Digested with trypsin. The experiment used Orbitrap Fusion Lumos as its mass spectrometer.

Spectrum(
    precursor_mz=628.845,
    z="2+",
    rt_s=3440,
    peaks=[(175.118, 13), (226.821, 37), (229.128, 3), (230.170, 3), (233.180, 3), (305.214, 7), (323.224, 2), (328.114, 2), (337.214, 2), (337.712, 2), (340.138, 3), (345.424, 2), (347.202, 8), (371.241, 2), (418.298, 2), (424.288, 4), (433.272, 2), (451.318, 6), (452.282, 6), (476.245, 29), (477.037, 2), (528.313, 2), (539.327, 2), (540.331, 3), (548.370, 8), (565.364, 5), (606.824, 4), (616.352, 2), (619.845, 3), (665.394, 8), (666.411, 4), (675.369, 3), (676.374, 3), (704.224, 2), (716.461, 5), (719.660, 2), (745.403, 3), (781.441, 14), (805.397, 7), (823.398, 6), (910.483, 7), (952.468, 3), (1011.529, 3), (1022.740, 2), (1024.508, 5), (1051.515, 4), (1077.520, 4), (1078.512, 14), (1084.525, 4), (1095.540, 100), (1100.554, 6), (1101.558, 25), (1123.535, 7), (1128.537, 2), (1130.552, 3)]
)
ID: (+304.21)-FLTDETAR
How sure: 99%
Lower-ranked matches: none close
Formula: C49[13C]7H90N12[15N]2O18; Calculated mass: 1255.6733 Da; Explained intensity: 27%; Bonds covered: 7 of 7; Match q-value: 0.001; Specificity: one end was not made by the enzyme
Matched peaks: {"175.12": "y1", "229.13": "y2-NH3", "305.21": "whole tag", "347.20": "y3", "424.29": "a1", "452.28": "b1", "476.25": "y4", "565.36": "b2", "666.41": "b3", "781.44": "b4", "805.40": "y7", "910.48": "b5", "1011.53": "b6"}